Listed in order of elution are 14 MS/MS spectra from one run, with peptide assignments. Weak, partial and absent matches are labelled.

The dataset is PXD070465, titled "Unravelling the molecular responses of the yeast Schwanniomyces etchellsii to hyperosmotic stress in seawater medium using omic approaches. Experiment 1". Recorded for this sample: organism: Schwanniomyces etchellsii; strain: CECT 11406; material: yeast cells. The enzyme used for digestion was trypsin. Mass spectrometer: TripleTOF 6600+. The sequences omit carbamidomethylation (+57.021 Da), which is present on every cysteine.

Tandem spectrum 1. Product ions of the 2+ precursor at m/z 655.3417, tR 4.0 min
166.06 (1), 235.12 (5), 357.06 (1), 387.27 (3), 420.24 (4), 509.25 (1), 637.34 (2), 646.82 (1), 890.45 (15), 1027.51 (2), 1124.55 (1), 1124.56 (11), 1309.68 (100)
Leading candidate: GKPHPQGYQAAR
Confidence in the match: 0.90
Next best: none in contention
Formula: C57H88N20O16; Neutral mass: 1308.669 Da
Assigned peaks: 890.45 y8; 1027.51 y9; 1124.56 y10; 420.24 b4; 646.82 precursor-NH3++; 1309.68 precursor

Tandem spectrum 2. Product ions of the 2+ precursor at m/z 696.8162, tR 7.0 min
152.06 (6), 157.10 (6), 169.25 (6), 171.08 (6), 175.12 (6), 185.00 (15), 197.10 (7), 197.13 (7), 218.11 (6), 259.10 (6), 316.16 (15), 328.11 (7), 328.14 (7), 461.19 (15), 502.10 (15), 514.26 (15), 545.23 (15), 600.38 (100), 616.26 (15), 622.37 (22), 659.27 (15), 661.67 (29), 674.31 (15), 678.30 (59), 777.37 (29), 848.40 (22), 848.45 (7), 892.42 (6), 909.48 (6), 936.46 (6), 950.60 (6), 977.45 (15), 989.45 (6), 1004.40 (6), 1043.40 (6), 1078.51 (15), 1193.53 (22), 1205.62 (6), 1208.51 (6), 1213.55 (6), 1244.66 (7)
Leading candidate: GAADTEAVDSTAER
Confidence in the match: 0.90
Next best: none in contention
Formula: C54H89N17O26; Neutral mass: 1391.618 Da
Assigned peaks: 678.30 y6; 777.37 y7; 848.40 y8; 977.45 y9; 1078.51 y10; 1193.53 y11; 616.26 b7

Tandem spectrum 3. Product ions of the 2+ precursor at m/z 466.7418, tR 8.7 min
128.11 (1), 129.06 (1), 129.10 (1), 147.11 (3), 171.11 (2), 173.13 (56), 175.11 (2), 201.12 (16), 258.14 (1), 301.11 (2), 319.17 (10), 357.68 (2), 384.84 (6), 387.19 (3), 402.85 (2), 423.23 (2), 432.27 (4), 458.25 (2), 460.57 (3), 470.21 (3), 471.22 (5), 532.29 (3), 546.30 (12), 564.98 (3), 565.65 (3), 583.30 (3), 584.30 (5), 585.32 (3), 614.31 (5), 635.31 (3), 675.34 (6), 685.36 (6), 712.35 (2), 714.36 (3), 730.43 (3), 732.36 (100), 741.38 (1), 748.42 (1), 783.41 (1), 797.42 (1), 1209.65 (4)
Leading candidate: SIGENIGSR
Confidence in the match: 0.95
Next best: none in contention
Formula: C37H65N13O15; Neutral mass: 931.469 Da
Assigned peaks: 319.17 y3; 546.30 y5; 675.34 y6; 732.36 y7; 423.23 y8++; 201.12 b2; 258.14 b3; 387.19 b4; 614.31 b6; 714.36 y7-H2O; 357.68 y7-H2O++; 173.13 a2; 301.11 internal-GEN

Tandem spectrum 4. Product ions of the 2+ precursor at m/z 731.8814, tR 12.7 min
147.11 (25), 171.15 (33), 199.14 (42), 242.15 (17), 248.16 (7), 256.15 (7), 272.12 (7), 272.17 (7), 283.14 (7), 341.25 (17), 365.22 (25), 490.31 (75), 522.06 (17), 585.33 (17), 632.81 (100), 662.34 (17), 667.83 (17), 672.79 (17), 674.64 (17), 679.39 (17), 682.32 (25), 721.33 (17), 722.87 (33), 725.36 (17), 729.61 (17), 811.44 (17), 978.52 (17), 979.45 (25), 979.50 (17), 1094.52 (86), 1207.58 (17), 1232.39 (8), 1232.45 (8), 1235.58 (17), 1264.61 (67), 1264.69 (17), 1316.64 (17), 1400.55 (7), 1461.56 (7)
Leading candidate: VVGIDGGADKGEFAK
Confidence in the match: 0.90
Next best: none in contention
Formula: C64H103N17O22; Neutral mass: 1461.748 Da
Assigned peaks: 147.11 y1; 365.22 y3; 979.50 y10; 1094.52 y11; 1207.58 y12; 1264.61 y13; 632.81 y13++; 199.14 b2; 1316.64 b14; 171.15 a2; 722.87 precursor-H2O++

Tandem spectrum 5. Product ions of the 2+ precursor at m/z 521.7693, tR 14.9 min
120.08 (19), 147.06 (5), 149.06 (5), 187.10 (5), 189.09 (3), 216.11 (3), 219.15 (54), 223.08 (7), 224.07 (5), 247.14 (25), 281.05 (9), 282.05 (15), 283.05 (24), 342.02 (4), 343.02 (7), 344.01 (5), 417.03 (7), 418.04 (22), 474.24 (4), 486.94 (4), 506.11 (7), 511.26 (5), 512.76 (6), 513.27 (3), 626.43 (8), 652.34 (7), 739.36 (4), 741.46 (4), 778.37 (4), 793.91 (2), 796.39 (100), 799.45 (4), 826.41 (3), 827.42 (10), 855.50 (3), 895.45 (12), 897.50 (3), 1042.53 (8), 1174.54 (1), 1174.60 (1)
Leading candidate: FVGSSYNLR
Confidence in the match: 0.99
Next best: none in contention
Formula: C47H71N13O14; Neutral mass: 1041.524 Da
Assigned peaks: 652.34 y5; 739.36 y6; 796.39 y7; 895.45 y8; 247.14 b2; 219.15 a2; 512.76 precursor-H2O++; 1042.53 precursor; 120.08 Imm-F

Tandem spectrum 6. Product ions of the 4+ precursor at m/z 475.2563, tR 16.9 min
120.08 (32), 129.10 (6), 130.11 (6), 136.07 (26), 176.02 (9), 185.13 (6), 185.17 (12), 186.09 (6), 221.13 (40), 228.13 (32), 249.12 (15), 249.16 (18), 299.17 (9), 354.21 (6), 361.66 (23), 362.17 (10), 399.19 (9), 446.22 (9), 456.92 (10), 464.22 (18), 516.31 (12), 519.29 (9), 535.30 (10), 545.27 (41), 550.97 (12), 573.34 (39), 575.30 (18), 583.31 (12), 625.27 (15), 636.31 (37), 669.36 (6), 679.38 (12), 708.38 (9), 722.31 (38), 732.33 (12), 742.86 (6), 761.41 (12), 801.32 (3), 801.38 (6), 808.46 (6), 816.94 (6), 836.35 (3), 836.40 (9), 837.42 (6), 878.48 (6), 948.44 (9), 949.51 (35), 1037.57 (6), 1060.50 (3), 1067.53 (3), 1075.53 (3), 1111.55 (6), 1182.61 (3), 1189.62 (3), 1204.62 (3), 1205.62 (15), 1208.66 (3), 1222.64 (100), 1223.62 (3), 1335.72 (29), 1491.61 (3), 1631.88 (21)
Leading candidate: TFQSVIGQETKEQFKK
Confidence in the match: 0.99
Next best: none in contention
Formula: C85H136N22O27; Neutral mass: 1896.996 Da
Assigned peaks: 679.38 y5; 1037.57 y8; 519.29 y8++; 583.31 y9++; 1222.64 y10; 1335.72 y11; 761.41 y13++; 249.12 b2; 464.22 b4; 129.10 y1-H2O; 1204.62 y10-H2O; 1205.62 y10-NH3; 1631.88 y14-H2O; 816.94 y14-NH3++; 545.27 b5-H2O; 221.13 a2; 949.51 precursor++; 299.17 internal-IGQ; 120.08 Imm-F

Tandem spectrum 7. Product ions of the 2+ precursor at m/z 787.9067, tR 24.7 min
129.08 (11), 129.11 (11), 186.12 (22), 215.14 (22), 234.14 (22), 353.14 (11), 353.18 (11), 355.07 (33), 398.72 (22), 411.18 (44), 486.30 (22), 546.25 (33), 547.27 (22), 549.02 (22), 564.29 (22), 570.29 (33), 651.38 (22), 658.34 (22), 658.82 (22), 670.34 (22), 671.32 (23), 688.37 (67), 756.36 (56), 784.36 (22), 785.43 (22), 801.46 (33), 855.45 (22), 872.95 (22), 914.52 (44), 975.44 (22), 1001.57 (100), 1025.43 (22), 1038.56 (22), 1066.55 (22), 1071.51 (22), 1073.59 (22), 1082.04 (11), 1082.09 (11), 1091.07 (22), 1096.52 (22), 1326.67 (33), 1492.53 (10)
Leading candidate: (pyro)-QGLEYSLLSDPNKK
Confidence in the match: 0.90
Next best: none in contention
Formula: C70H111N17O24; Neutral mass: 1573.799 Da
Assigned peaks: 486.30 y4; 688.37 y6; 801.46 y7; 914.52 y8; 1001.57 y9; 411.18 b4; 670.34 y6-H2O; 756.36 b7-H2O; 1071.51 b10-H2O

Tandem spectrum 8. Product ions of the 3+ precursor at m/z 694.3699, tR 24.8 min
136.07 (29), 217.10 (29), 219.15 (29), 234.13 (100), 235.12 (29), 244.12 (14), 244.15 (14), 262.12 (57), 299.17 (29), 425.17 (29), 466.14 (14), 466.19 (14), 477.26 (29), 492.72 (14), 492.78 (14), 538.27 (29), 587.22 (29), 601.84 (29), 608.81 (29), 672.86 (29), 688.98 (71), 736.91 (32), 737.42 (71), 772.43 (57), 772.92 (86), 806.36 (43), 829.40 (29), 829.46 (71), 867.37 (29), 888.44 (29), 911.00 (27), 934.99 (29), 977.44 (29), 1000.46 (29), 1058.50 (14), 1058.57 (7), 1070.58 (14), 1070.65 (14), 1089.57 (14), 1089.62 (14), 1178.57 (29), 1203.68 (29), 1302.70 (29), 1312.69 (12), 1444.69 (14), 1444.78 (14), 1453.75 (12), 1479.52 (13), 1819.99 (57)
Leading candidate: NFYLAGIVNKQNELTATGK
Confidence in the match: 0.90
Next best: none in contention
Formula: C93H149N25O29; Neutral mass: 2080.088 Da
Assigned peaks: 477.26 y5; 1089.57 y10; 1302.70 y12; 736.91 y14++; 772.43 y15++; 1819.99 y17; 262.12 b2; 538.27 b4; 672.86 b12-H2O++; 234.13 a2; 136.07 Imm-Y

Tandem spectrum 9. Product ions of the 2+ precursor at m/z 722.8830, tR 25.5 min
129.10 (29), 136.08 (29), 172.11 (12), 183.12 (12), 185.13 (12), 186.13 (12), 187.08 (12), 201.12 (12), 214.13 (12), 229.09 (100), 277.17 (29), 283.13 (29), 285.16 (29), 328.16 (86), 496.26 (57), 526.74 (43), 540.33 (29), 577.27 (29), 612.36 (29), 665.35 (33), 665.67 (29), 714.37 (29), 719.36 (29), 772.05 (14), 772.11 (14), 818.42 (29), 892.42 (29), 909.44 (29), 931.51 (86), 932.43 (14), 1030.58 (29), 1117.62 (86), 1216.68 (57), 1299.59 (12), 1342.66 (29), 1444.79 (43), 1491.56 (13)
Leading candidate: NNVSVLVDQLSEK
Confidence in the match: 0.99
Next best: none in contention
Formula: C61H105N17O23; Neutral mass: 1443.751 Da
Assigned peaks: 719.36 y6; 818.42 y7; 931.51 y8; 1030.58 y9; 1117.62 y10; 1216.68 y11; 229.09 b2; 328.16 b3; 496.26 b5-H2O; 714.37 precursor-NH3++; 201.12 internal-LS

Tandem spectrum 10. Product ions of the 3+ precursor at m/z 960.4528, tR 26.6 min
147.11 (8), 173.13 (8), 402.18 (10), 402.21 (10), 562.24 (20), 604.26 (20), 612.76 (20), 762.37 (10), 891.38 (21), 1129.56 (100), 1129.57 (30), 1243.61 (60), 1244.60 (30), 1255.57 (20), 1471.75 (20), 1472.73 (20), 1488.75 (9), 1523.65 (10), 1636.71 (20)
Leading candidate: NAHHDTQSTMTIADINPDMLAEGQLR
Confidence in the match: 0.60
Next best: none in contention
Neutral mass: 2878.337 Da
Assigned peaks: 1129.57 y10; 1243.61 y11; 891.38 b8; 562.24 b10++; 612.76 b11++; 1523.65 b14; 1636.71 b15

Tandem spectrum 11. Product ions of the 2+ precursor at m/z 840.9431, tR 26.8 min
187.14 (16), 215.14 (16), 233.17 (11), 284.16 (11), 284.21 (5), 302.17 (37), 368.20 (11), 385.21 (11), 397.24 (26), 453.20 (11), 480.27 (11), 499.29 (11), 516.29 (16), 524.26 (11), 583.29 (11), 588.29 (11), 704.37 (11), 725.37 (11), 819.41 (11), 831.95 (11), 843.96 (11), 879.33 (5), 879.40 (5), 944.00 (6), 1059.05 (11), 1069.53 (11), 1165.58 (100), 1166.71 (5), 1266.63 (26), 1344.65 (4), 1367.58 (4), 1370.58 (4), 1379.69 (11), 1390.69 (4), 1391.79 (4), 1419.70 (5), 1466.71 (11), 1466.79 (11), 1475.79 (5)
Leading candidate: TISLTPTSLNSIYDR
Confidence in the match: 0.90
Next best: none in contention
Formula: C73H121N19O26; Neutral mass: 1679.872 Da
Assigned peaks: 453.20 y3; 1165.58 y10; 583.29 y10++; 1266.63 y11; 1379.69 y12; 215.14 b2; 302.17 b3; 725.37 y13-NH3++; 284.16 b3-H2O; 397.24 b4-H2O; 187.14 a2; 831.95 precursor-H2O++

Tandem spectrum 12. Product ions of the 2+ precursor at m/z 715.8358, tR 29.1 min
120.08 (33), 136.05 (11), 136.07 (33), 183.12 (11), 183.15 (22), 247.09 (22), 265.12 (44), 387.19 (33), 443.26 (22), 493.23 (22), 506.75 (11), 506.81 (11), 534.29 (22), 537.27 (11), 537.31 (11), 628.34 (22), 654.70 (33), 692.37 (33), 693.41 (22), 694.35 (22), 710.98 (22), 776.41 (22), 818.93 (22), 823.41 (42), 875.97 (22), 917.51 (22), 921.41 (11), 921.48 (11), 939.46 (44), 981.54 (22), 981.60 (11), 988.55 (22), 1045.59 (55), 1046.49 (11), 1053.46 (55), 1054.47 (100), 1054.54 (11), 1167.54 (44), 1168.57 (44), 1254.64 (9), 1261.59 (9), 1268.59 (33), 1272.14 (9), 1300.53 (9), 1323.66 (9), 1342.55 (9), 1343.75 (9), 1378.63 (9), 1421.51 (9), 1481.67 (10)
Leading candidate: YTIDDMGVDVFR
Confidence in the match: 0.90
Next best: none in contention
Formula: C63H95N15O21S; Neutral mass: 1429.657 Da
Assigned peaks: 692.37 y6; 823.41 y7; 1053.46 y9; 265.12 b2; 493.23 b4; 921.41 y8-NH3; 120.08 Imm-F; 136.07 Imm-Y

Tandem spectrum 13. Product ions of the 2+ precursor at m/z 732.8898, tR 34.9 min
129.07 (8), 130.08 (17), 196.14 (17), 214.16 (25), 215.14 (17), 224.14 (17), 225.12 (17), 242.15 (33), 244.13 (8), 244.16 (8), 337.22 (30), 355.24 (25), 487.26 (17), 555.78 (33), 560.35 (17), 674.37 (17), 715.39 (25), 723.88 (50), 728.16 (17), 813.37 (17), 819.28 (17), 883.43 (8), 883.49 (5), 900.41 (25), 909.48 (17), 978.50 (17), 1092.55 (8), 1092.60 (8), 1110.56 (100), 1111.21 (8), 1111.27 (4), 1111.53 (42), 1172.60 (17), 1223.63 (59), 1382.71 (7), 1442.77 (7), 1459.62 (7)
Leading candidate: QILPLSEFFENK
Confidence in the match: 0.90
Next best: none in contention
Formula: C69H105N15O20; Neutral mass: 1463.765 Da
Assigned peaks: 813.37 y6; 900.41 y7; 1110.56 y9; 555.78 y9++; 1223.63 y10; 242.15 b2; 244.13 y2-NH3; 1092.55 y9-H2O; 224.14 b2-H2O; 225.12 b2-NH3; 337.22 b3-H2O; 214.16 a2; 723.88 precursor-H2O++

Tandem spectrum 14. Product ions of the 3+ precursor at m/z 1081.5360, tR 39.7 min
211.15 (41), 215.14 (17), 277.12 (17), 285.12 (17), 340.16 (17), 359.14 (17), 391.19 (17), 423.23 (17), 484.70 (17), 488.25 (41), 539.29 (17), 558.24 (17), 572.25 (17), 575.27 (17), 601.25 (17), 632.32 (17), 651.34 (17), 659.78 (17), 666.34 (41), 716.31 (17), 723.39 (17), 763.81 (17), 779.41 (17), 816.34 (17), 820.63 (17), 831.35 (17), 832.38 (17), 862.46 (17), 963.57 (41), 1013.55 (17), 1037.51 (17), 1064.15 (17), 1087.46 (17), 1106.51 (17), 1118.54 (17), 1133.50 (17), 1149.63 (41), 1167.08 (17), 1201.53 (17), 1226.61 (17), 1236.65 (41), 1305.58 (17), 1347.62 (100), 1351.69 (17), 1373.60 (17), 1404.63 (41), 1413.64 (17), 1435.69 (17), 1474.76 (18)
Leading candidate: LTDTSYRAEYFTAPLNYSADAILSGVFEK
Confidence in the match: 0.90
Next best: none in contention
Formula: C148H220N34O48; Neutral mass: 3241.586 Da
Assigned peaks: 423.23 y3; 666.34 y6; 963.57 y9; 1149.63 y11; 1236.65 y12; 862.46 y16++; 215.14 b2; 1037.51 b9; 1347.62 b11; 716.31 b12-NH3++; 1167.08 b21-H2O++